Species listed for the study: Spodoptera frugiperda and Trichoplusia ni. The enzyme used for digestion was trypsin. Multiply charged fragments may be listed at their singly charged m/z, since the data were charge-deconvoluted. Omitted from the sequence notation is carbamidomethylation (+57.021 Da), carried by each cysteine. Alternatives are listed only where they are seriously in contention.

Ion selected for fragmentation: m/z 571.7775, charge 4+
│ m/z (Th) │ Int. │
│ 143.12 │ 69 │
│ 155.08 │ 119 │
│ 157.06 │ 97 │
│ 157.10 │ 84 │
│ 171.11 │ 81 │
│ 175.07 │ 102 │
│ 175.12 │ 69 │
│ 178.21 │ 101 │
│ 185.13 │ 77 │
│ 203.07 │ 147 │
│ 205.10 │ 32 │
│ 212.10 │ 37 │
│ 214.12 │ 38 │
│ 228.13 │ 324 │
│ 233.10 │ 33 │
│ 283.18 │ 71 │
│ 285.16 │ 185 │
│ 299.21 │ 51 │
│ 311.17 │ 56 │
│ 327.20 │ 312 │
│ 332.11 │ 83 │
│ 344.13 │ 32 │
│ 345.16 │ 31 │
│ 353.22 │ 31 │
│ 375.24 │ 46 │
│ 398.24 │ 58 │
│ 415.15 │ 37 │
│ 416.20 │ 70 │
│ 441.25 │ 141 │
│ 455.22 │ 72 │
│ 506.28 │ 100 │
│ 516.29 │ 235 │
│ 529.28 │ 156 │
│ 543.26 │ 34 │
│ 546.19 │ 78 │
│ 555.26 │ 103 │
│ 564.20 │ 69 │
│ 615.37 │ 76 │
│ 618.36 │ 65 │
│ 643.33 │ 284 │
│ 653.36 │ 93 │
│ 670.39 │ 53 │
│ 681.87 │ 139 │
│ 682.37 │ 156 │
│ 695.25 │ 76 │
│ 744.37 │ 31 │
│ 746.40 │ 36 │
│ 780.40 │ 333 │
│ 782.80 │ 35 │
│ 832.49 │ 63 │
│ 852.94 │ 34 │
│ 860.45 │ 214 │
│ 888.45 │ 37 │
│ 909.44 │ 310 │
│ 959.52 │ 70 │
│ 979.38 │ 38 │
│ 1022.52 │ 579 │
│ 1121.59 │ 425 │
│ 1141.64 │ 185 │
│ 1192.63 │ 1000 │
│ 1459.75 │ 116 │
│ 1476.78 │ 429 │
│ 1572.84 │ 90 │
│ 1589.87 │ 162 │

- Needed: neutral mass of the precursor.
  The value is 2283.081 Da, the product of (m/z − 1.00728) and 4.

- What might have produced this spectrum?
  SDETMMLNGLAVIEHHMSLR 99%

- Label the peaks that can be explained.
  175.12 = y1, 375.24 = y3, 506.28 = y4, 643.33 = y5, 780.40 = y6, 909.44 = y7, 455.22 = y7++, 1022.52 = y8, 1121.59 = y9, 1192.63 = y10, 653.36 = y11++, 681.87 = y12++, 1476.78 = y13, 1589.87 = y14, 203.07 = b2, 332.11 = b3, 564.20 = b5, 695.25 = b6, 979.38 = b9, 1459.75 = y13-NH3, 1572.84 = y14-NH3, 415.15 = b4-H2O, 546.19 = b5-H2O, 175.07 = a2, 143.12 = GL-CO internal, 171.11 = GL internal, 185.13 = LA internal, 205.10 = TM-CO internal, 228.13 = LN internal, 233.10 = TM internal, 285.16 = LNG internal, 398.24 = LNGL internal, 416.20 = MLNG internal

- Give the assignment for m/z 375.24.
  m/z 375.24 is assigned as y3, that is, the last 3 residues (SLR), charge 1+.

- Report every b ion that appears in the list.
  b2, b3, b5, b6 and b9.

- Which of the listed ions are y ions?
  y1, y3, y4, y5, y6, y7, y8, y9, y10, y11, y12, y13 and y14.

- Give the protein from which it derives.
  EIF-2-alpha kinase activator GCN1 (LOC113504678, A0A7E5WRW0, Trichoplusia ni), residues 1066 to 1085.